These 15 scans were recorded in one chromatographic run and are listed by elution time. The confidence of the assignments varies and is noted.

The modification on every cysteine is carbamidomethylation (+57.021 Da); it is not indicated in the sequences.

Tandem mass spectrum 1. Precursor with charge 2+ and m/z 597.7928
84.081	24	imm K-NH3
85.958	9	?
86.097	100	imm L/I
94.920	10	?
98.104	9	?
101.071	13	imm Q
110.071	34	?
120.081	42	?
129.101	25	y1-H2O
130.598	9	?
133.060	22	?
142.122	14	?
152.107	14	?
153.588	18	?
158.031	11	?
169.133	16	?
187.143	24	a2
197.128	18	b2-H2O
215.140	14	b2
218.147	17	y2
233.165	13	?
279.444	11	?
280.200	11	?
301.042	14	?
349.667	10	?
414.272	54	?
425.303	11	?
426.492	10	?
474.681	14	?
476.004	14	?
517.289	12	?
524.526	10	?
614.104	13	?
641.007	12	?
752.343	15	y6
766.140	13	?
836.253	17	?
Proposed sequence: LTDLM(ox)QMQAK (0.55) / LTDLMQM(ox)QAK (0.35)

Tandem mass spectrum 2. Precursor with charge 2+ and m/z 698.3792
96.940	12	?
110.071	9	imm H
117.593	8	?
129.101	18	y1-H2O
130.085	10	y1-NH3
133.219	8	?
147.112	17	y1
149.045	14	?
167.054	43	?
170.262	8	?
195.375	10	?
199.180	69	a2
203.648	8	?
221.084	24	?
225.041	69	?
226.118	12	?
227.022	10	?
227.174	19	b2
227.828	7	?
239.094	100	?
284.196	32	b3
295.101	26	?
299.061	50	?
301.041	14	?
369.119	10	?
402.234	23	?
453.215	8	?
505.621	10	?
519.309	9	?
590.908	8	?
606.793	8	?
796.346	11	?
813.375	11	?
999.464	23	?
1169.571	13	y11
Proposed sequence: LIGLSTHNADQVK (0.90)

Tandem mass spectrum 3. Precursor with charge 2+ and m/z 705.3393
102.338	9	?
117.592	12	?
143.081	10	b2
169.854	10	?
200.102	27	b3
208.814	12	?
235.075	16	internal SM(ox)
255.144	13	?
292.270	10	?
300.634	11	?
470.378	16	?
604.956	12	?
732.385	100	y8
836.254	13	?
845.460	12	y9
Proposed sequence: AAGMSM(ox)IPTSTGAAK (0.70) / AAGM(ox)SMIPTSTGAAK (0.20)

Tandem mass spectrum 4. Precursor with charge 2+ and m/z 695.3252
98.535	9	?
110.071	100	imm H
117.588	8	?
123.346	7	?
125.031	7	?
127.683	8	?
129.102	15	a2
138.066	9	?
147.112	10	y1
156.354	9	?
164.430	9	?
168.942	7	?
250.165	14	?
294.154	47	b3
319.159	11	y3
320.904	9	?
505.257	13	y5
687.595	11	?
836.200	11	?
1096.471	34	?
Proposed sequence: VGHPSEMFSVGDK (0.90)

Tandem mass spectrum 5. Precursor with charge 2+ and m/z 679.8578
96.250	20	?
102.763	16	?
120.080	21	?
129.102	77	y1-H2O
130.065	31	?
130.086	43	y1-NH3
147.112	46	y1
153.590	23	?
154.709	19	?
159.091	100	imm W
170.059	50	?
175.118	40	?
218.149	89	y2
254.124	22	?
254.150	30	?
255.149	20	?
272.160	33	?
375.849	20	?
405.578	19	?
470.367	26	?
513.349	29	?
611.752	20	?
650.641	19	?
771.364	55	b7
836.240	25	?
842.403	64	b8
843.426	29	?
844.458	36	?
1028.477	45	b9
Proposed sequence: RSGQNLDAWLAK (0.90)

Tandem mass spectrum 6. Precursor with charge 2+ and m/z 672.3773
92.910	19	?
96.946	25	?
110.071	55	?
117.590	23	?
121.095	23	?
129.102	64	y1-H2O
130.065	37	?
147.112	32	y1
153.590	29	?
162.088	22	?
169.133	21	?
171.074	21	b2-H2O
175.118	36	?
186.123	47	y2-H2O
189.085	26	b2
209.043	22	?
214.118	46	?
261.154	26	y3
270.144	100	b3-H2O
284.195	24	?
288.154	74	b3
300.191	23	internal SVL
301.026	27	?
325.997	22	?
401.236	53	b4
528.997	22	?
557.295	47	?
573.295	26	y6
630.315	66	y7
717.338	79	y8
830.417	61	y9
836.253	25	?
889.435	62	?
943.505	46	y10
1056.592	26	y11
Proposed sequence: TSVLIISGPNTGGK (0.99)

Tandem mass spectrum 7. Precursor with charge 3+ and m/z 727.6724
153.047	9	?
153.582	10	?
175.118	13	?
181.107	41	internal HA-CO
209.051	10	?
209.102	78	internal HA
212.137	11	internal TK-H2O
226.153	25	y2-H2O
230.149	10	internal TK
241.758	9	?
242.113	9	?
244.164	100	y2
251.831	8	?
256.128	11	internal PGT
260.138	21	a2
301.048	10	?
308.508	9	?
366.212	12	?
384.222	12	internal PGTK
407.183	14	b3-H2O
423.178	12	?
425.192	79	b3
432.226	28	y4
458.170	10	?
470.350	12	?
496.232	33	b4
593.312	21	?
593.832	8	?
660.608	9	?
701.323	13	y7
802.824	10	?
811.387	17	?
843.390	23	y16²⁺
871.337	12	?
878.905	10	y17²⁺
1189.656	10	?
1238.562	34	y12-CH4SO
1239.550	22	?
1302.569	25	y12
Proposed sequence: TWHAPGTKPEDLM(ox)GPDGMPK (0.90)

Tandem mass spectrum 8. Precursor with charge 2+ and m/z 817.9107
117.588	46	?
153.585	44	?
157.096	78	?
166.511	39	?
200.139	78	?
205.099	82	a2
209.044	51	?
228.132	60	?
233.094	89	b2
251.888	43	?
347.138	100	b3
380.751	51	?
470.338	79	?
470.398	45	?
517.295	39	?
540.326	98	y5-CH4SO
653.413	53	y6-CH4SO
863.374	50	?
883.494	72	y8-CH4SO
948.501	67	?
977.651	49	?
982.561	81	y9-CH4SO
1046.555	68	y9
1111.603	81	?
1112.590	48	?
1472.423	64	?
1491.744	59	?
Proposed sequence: TMNLEVTELGPM(ox)KR (0.60)

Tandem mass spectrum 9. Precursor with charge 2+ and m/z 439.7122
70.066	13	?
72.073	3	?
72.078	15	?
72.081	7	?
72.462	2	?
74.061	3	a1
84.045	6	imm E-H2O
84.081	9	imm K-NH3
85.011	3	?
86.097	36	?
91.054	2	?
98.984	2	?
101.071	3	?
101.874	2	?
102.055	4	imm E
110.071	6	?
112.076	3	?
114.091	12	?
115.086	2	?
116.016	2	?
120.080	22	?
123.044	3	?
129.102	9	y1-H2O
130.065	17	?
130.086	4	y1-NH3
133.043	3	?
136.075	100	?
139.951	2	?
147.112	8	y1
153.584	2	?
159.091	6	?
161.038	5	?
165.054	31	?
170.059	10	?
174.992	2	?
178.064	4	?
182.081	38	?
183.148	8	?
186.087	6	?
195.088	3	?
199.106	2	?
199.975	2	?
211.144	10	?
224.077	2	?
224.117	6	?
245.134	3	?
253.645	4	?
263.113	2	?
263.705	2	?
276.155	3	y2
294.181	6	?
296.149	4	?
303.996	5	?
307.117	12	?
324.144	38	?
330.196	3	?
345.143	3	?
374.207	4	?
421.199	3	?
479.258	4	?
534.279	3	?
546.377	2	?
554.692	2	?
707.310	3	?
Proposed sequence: TSEEREK (0.80)

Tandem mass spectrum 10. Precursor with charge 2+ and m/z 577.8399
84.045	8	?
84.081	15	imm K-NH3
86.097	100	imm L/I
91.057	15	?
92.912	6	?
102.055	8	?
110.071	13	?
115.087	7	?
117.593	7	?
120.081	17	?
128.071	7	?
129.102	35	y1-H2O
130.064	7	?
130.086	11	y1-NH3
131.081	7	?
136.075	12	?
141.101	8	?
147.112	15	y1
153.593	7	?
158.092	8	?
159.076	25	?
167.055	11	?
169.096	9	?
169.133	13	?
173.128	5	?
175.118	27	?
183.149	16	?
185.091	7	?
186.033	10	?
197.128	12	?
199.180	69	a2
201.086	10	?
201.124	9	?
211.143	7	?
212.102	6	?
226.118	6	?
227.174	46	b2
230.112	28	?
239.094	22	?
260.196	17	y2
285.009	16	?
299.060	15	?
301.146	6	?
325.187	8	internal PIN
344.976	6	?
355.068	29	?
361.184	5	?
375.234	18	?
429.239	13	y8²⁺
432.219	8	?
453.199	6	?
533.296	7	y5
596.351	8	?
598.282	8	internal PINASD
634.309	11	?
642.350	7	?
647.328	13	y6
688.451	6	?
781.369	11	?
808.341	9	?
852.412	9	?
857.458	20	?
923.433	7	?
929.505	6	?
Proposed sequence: LIAPINASDLK (0.99)

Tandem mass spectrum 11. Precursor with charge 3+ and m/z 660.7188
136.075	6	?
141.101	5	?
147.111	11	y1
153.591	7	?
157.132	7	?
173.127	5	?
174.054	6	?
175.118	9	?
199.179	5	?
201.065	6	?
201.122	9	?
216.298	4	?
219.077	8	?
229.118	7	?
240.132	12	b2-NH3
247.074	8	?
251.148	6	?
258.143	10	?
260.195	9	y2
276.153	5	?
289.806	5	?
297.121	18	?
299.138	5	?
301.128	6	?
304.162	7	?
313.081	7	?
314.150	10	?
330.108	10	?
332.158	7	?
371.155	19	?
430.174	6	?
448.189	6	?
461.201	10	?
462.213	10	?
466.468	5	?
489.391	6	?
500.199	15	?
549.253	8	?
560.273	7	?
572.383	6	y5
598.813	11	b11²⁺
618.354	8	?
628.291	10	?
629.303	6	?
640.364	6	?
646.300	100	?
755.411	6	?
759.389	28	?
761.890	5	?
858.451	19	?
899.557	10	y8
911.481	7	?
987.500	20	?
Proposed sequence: KQGVKEPNTVDIVNVVLK (0.90)

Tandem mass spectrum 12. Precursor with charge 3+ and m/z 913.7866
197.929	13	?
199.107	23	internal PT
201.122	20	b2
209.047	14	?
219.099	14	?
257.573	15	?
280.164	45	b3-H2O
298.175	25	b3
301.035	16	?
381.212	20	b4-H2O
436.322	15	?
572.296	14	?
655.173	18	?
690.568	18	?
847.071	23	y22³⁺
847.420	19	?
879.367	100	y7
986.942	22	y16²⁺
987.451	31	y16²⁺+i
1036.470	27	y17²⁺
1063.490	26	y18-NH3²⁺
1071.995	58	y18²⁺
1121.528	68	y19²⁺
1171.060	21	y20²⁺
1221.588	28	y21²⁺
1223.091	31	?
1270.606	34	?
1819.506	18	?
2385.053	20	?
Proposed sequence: LSPTVVAVTNLDREHLDHYGSMER (0.90)

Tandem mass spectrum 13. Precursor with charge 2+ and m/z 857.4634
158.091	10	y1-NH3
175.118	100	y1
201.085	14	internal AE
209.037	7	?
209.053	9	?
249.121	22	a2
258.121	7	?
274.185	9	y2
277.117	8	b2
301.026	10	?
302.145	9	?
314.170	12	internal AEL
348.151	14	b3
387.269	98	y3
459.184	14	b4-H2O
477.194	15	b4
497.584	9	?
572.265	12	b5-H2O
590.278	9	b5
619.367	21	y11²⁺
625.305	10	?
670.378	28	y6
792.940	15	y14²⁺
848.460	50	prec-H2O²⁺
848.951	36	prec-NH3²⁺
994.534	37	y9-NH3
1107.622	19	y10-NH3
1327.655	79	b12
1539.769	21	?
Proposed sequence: EFAELIGQRPADIVR (0.99)

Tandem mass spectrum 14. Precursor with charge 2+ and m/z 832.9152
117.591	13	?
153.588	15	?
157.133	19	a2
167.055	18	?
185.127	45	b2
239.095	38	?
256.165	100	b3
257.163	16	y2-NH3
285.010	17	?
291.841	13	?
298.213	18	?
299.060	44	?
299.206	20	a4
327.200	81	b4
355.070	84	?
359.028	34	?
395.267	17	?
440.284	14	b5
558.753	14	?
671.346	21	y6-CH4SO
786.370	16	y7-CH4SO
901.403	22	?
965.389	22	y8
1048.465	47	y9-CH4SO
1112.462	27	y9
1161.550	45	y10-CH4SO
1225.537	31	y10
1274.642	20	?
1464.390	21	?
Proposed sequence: ALAAILFDDEANM(ox)VR (0.90)

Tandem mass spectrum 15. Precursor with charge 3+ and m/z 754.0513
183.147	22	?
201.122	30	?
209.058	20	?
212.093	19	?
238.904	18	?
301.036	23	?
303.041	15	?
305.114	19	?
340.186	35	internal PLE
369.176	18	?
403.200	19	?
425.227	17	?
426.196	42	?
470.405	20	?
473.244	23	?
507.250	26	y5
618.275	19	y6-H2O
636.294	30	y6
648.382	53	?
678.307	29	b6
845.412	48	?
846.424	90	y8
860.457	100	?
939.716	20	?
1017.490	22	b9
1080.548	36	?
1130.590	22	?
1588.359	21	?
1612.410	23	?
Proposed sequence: KDGTEFPLEIGLNPLETSSGR (0.90)

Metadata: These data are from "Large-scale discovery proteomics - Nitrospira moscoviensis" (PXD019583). The sample originates from Nitrospira moscoviensis. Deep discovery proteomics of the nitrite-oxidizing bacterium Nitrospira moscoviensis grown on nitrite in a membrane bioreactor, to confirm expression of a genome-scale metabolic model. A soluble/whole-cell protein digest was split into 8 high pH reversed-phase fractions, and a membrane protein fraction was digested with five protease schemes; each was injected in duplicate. Sample conditions: run type: fraction series; strain: M-1; genome: NZ_CP011801.1; material: cells; medium: NOB mineral salts medium with nitrite; setting: membrane bioreactor, steady state; extract: soluble protein fraction, high pH reversed-phase fractionated; fraction: high pH fraction 5. Cleavage enzyme: trypsin. Recorded on Q Exactive.